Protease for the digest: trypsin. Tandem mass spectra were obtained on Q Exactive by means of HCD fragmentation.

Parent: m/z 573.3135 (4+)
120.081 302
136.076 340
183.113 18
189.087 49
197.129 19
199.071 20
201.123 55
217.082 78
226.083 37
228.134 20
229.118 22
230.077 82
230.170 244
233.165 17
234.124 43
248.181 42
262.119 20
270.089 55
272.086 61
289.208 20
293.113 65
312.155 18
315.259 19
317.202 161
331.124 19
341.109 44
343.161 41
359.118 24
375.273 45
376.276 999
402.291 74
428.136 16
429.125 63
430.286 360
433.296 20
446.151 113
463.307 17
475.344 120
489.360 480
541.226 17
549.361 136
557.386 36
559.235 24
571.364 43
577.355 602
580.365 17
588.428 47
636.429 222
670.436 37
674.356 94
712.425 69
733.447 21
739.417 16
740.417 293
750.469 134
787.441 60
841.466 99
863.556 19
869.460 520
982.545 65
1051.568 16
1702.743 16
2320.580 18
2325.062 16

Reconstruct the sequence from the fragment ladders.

Precursor (4+) at m/z 573.3135: neutral mass 2289.225 Da.

Series: y; read from: C-terminus; start: water plus a proton (19.018):
y1 376.276: +357.258 = K(+229.16)
y2 489.360: +113.084 = L/I
y3 636.429: +147.069 = F
y4 750.469: +114.040 = N
y5 863.556: +113.087 = L/I
Delta (MH+ - last y): 1426.68 = a gap, not read here

With a proton (1.007) as the starting point, the b ladder from the N-terminus reads:
b1 317.202: +316.195 = S with the terminal +229.16
b2 430.286: +113.084 = L/I
b3 577.355: +147.069 = F
b4 740.417: +163.062 = Y
b5 869.460: +129.043 = E
b6 982.545: +113.085 = L/I

Given the precursor mass, the b ion at 982.545 and the y ion at 863.556 break bonds that are 445.14 apart: a gap, not read here

Together the steps give [TMT6plex]-SLFYEL<gap 445.14>LNFLK[TMT6plex], with each open stretch written as its mass. Any L could be I.

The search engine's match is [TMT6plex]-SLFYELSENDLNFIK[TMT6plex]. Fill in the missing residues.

Gap 445.14 -> SEND (445.144)
Whole peptide: calculated 2289.230 Da, measured 2289.225.

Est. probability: 0.99
Interpreted peaks:
y1: 376.276
b3: 577.355
b5: 869.460
y2: 489.360
b2: 430.286
Y immonium: 136.076
F immonium: 120.081
b4: 740.417
cleaved tag: 230.170
y3: 636.429
b1: 317.202
a3: 549.361
y4: 750.469
int(SEND): 446.151
a5: 841.466
int(ND): 230.077
int(SE): 217.082
a2: 402.291
a4: 712.425
b6: 982.545
int(YE): 293.113
int(LS): 201.123
int(SE-CO): 189.087
int(END-H2O): 341.109
int(NF-CO): 234.124
int(NDL): 343.161
int(END): 359.118
int(DL): 229.118
y4-NH3: 733.447
int(NF): 262.119
int(SE-H2O): 199.071
a1: 289.208
int(LN): 228.134
y5: 863.556
int(SEN): 331.124
int(LS-H2O): 183.113
b7-H2O: 1051.568